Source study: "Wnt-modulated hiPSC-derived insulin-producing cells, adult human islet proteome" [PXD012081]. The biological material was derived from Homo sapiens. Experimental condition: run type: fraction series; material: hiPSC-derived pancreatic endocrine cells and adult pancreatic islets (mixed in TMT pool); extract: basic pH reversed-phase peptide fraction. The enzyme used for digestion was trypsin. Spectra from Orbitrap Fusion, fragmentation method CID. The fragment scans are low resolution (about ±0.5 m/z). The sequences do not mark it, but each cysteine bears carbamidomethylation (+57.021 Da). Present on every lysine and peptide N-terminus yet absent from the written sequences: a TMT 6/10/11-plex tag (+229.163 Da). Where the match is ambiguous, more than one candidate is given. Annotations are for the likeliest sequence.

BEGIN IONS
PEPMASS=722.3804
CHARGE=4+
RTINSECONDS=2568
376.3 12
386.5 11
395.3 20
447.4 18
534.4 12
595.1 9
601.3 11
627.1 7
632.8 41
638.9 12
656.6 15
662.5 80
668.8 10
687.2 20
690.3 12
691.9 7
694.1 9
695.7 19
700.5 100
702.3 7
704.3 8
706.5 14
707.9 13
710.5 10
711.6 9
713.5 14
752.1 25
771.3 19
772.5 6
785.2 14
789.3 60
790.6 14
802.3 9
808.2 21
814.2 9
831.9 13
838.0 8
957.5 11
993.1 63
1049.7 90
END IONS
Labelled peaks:
mz,ion
376.3,y1
395.3,y6++
447.4,y2
534.4,y3
713.5,b4-H2O
752.1,b11++
789.3,y6
814.2,y14++
993.1,b16++
1049.7,b17++
Matches:
#1 SREEDQQASNQPNSIALPGTSAK [0.90]
Elemental formula: C114[13C]8H202N34[15N]2O44 | Monoisotopic mass: 2885.4885 Da | Precursor mass error: +1.4 ppm | Intensity explained: 38% | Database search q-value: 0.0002 | Organism: Homo sapiens | Measured neutral mass: 2885.492 Da | Residues whose order the peaks leave open: S1-S9, N10-Q11, P12-A16, P18-T20